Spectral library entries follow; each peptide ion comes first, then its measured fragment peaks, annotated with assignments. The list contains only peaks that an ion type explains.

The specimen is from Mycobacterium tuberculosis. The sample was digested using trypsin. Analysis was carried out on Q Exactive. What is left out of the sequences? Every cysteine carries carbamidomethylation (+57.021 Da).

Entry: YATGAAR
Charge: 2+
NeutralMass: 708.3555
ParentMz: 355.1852
productMz: [158.092,175.118,207.111,230.113,235.110,374.216,475.266,546.300]
rel_int: [0.20,0.71,0.98,0.36,0.23,0.40,1.00,0.48]
annotation: ["y1-NH3","y1","a2","internal ATG","b2","y4","y5","y6"]
Certainty: 0.99